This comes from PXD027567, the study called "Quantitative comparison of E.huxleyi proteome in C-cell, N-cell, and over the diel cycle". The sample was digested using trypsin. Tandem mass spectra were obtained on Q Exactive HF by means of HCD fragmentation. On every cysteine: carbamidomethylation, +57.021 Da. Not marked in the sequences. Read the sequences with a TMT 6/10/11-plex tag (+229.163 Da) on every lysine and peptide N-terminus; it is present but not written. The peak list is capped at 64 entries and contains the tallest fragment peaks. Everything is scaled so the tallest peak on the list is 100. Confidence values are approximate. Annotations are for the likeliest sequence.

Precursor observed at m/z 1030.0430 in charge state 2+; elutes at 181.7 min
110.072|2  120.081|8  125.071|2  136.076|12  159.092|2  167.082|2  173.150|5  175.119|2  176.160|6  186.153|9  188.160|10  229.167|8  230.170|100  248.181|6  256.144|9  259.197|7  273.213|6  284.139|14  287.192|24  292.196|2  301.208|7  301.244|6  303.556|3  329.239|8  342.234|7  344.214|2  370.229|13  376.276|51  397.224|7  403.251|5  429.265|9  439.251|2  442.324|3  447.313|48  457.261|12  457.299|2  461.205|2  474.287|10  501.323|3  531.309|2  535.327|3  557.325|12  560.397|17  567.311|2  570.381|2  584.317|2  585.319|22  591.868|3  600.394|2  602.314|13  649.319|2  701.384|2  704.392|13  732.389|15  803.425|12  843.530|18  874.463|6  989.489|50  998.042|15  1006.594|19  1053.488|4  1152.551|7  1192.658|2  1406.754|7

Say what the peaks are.
  376.276 y1
  447.313 y2
  560.397 y3
  843.530 y5
  1006.594 y6
  1192.658 y8
  287.192 b1
  649.319 b4
  1053.488 b8
  370.229 b2-CH4SO
  457.261 b3-CH4SO
  585.319 b4-CH4SO
  732.389 b5-CH4SO
  803.425 b6-CH4SO
  874.463 b7-CH4SO
  989.489 b8-CH4SO
  1152.551 b9-CH4SO
  259.197 a1
  998.042 p-CH4SO^2
  397.224 int(PWL)
  120.081 immonium F
  136.076 immonium Y
  159.092 immonium W
  230.170 tag ion

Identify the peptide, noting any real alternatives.
GM(+15.99)SQFAADYPWLAK
Posterior probability: 0.99
Competing matches: none

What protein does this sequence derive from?
Uncharacterized protein (EMIHUDRAFT_463191, R1F3K2), residues 42 to 55 (shared; other genes: 1).

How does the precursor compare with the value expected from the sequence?
Using the theoretical m/z of 1030.0398, one obtains an error of +3.1 ppm.

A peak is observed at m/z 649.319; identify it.
The identity of the m/z 649.319 peak is b4: the first 4 residues (GMSQ), charge 1+.